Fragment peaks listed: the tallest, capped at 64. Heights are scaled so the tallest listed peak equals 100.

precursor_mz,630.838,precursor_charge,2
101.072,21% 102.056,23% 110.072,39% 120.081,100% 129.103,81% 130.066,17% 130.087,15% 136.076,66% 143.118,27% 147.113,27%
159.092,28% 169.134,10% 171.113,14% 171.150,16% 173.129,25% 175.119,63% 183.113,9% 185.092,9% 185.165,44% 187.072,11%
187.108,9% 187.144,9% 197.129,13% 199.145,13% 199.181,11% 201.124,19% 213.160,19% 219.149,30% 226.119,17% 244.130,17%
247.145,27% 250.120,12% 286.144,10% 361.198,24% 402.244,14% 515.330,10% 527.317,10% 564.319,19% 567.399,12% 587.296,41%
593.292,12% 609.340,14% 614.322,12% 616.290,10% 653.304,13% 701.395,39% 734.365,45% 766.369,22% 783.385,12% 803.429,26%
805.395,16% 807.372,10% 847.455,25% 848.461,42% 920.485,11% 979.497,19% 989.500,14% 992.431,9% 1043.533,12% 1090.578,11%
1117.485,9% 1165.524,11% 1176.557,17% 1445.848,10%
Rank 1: AVDKLFPEWR
Estimated confidence: 0.99
Competing matches: none
Modifications: none | Explained intensity: 30% | Bond coverage: 7 of 9 | Taxon: Trypanosoma brucei | Measured neutral mass: 1259.661 Da | Order taken from the database: A1-V2, P7-E8
Fragment annotation:
101.072,21% [?] 102.056,23% [E immonium] 110.072,39% [?] 120.081,100% [F immonium] 129.103,81% [?] 130.066,17% [?] 130.087,15% [?] 136.076,66% [?] 143.118,27% [a(2)] 147.113,27% [?]
159.092,28% [W immonium] 169.134,10% [?] 171.113,14% [b(2)] 171.150,16% [?] 173.129,25% [?] 175.119,63% [y(1)] 183.113,9% [?] 185.092,9% [?] 185.165,44% [?] 187.072,11% [?]
187.108,9% [?] 187.144,9% [?] 197.129,13% [?] 199.145,13% [?] 199.181,11% [?] 201.124,19% [?] 213.160,19% [?] 219.149,30% [?] 226.119,17% [?] 244.130,17% [?]
247.145,27% [?] 250.120,12% [?] 286.144,10% [b(3)] 361.198,24% [y(2)] 402.244,14% [?] 515.330,10% [?] 527.317,10% [b(5)] 564.319,19% [?] 567.399,12% [?] 587.296,41% [y(4)]
593.292,12% [?] 609.340,14% [?] 614.322,12% [?] 616.290,10% [?] 653.304,13% [?] 701.395,39% [?] 734.365,45% [y(5)] 766.369,22% [?] 783.385,12% [?] 803.429,26% [?]
805.395,16% [?] 807.372,10% [?] 847.455,25% [y(6)] 848.461,42% [?] 920.485,11% [?] 979.497,19% [?] 989.500,14% [?] 992.431,9% [?] 1043.533,12% [?] 1090.578,11% [y(8)]
1117.485,9% [?] 1165.524,11% [?] 1176.557,17% [?] 1445.848,10% [?]

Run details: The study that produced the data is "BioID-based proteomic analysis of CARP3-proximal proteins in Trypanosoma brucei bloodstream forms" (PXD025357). The sample derives from Trypanosoma brucei. Recorded for this sample: material: cells; time: bloodstream form. Proteolytic enzyme: trypsin. The instrument used was Q Exactive. Note that fragments of known charge are reported as if singly charged.